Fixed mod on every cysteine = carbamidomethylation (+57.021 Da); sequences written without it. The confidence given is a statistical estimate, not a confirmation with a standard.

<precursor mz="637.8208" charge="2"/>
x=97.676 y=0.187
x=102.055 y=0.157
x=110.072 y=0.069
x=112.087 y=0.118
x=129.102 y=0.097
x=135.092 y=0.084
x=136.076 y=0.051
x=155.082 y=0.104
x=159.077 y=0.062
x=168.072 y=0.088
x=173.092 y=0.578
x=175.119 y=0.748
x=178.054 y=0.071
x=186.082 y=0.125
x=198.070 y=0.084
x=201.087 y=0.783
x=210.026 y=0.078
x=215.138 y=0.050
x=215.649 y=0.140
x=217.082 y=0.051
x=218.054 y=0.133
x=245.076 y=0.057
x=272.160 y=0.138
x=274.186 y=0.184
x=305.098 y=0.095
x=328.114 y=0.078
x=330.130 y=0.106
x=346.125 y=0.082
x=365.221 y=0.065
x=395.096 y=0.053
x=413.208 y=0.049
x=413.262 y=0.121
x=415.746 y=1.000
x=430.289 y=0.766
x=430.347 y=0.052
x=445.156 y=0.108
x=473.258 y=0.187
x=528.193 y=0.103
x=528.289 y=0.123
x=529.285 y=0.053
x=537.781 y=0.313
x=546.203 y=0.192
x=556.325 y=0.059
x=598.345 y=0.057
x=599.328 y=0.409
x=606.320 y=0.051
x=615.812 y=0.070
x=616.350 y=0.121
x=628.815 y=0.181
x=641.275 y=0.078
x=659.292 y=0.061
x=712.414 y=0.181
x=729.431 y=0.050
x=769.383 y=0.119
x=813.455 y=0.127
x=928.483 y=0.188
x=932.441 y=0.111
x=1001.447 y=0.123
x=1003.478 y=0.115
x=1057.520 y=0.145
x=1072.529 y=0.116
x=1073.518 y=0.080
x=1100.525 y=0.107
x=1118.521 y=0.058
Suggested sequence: AEEDTIADRVR
Certainty: firm
PTMs: none
Chemical formula: C51H87N17O21
Monoisotopic mass: 1273.6262 Da
Share of listed intensity explained: 76%
Measured neutral mass: 1273.627 Da
Stretches of unproven order: A1-E2, A7-D8
Marked peaks:
x=97.676 y=0.187 unassigned
x=102.055 y=0.157 imm(E)
x=110.072 y=0.069 unassigned
x=112.087 y=0.118 imm(R-NH3)
x=129.102 y=0.097 unassigned
x=135.092 y=0.084 unassigned
x=136.076 y=0.051 unassigned
x=155.082 y=0.104 unassigned
x=159.077 y=0.062 unassigned
x=168.072 y=0.088 unassigned
x=173.092 y=0.578 a2
x=175.119 y=0.748 y1
x=178.054 y=0.071 unassigned
x=186.082 y=0.125 unassigned
x=198.070 y=0.084 unassigned
x=201.087 y=0.783 b2
x=210.026 y=0.078 unassigned
x=215.138 y=0.050 internal-TI
x=215.649 y=0.140 unassigned
x=217.082 y=0.051 internal-DT
x=218.054 y=0.133 unassigned
x=245.076 y=0.057 internal-ED
x=272.160 y=0.138 unassigned
x=274.186 y=0.184 y2
x=305.098 y=0.095 unassigned
x=328.114 y=0.078 internal-EDT-H2O
x=330.130 y=0.106 b3
x=346.125 y=0.082 internal-EDT
x=365.221 y=0.065 y6 2+
x=395.096 y=0.053 unassigned
x=413.208 y=0.049 unassigned
x=413.262 y=0.121 y3-NH3
x=415.746 y=1.000 y7 2+
x=430.289 y=0.766 y3
x=430.347 y=0.052 unassigned
x=445.156 y=0.108 b4
x=473.258 y=0.187 y8 2+
x=528.193 y=0.103 b5-H2O
x=528.289 y=0.123 y4-NH3
x=529.285 y=0.053 unassigned
x=537.781 y=0.313 y9 2+
x=546.203 y=0.192 b5
x=556.325 y=0.059 unassigned
x=598.345 y=0.057 y5-H2O
x=599.328 y=0.409 y5-NH3
x=606.320 y=0.051 unassigned
x=615.812 y=0.070 unassigned
x=616.350 y=0.121 y5
x=628.815 y=0.181 p-H2O 2+
x=641.275 y=0.078 b6-H2O
x=659.292 y=0.061 b6
x=712.414 y=0.181 y6-NH3
x=729.431 y=0.050 y6
x=769.383 y=0.119 unassigned
x=813.455 y=0.127 y7-NH3
x=928.483 y=0.188 y8-NH3
x=932.441 y=0.111 unassigned
x=1001.447 y=0.123 b9
x=1003.478 y=0.115 unassigned
x=1057.520 y=0.145 y9-NH3
x=1072.529 y=0.116 a10
x=1073.518 y=0.080 unassigned
x=1100.525 y=0.107 b10
x=1118.521 y=0.058 unassigned
Likely also present: SALAYYSSKER (2+), giving b2 159.08, b3 272.16, y5 606.32, y6 769.38, y7 932.44, y8 1003.48

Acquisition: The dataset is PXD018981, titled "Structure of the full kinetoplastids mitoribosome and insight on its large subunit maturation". Species in the dataset: Leishmania tarentolae and Trypanosoma cruzi cruzi. Proteolytic enzyme: trypsin. MS2 spectra: HCD, acquired on Q Exactive.